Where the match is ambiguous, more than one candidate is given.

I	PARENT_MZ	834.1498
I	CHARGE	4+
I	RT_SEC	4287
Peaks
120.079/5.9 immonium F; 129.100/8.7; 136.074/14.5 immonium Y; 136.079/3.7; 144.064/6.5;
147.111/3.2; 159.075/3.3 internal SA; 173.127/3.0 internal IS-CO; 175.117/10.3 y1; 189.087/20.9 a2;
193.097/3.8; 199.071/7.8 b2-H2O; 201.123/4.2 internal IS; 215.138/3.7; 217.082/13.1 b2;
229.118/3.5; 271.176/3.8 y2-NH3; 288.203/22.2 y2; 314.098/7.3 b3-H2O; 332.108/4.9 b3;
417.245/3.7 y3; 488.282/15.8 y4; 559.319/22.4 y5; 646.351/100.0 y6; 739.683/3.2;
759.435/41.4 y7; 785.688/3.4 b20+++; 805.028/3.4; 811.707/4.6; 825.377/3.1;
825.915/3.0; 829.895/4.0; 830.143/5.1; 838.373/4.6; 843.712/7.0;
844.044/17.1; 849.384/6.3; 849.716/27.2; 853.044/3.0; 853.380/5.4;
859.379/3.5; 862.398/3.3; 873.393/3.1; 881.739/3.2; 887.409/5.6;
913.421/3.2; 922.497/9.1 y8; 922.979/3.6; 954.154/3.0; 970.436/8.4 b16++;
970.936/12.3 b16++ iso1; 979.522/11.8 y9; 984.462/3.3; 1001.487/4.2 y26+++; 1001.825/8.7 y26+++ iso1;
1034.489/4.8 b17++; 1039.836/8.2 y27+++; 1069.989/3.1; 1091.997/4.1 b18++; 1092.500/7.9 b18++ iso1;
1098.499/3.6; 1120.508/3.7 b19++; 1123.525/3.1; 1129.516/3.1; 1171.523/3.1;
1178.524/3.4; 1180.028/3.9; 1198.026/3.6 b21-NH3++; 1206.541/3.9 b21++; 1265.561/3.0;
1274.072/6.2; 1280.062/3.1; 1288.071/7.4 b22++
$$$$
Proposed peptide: DTDSEEEIREAFRVFDKDGN[Deamidated]GYISAAELR
How sure: 0.65
Other possibilities: DTDSEEEIREAFRVFDKDGNGYISAAELR as its M+1 isotope 0.35
The extra dalton could be deamidation or an isotope peak.
Precursor neutral mass: 3332.570 Da

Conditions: The sample was sourced from Homo sapiens. Sample conditions: clinical group: histologically normal; time: fetal; material: liver; extract: basic reversed-phase peptide fractionation; method: basic reversed-phase fractionation, LTQ Orbitrap Elite; fraction: 07. enzyme=trypsin. Fragmentation was carried out by HCD.